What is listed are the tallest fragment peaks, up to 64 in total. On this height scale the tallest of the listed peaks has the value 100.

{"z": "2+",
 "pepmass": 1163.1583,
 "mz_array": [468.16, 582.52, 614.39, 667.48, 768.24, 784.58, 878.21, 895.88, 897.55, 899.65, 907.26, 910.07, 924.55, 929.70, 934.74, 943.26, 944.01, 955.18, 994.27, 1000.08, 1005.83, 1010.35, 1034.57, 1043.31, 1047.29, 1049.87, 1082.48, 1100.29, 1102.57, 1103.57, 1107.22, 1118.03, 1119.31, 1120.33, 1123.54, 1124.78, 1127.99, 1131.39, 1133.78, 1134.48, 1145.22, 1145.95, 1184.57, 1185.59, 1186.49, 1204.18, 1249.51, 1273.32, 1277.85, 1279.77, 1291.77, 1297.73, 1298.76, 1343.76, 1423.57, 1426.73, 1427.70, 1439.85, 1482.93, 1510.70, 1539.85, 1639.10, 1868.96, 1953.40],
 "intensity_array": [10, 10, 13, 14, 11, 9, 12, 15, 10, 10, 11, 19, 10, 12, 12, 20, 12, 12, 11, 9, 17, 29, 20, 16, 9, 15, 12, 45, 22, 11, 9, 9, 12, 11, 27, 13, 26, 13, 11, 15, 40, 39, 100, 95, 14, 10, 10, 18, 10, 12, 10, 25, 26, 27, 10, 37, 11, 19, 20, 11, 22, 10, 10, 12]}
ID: ITILPTFLELPYPNVQLPEK
Confidence: 90%
Mods: none
Elemental formula: C112H177N23O30
Calculated mass: 2324.3032 Da
Error: -0.5 ppm
Matched intensity: 26%
Protein's organism: Ceratopteris richardii
Precursor neutral mass: 2324.302 Da
Order not fixed by the main ion series: I1-L4, P5-F7, P11-Y12, P13-V15, Q16-K20
Matched peaks: 614.39 y5; 899.65 b8; 924.55 y8; 943.26 y16++; 1123.54 b10-H2O; 1184.57 y10; 1279.77 y11-H2O; 1297.73 y11; 1298.76 y11 isotope; 1426.73 y12; 1427.70 y12 isotope; 1539.85 y13

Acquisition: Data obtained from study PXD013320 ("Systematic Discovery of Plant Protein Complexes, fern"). Derived from Ceratopteris richardii. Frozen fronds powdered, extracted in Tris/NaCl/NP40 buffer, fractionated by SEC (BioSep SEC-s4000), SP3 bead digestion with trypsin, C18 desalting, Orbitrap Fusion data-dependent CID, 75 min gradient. Sample details: run type: fraction series; material: frond extract; extract: native extract, size exclusion chromatography. Digested with trypsin. Mass spectrometer used: Orbitrap Fusion. Fragment m/z values are accurate only to about 0.5.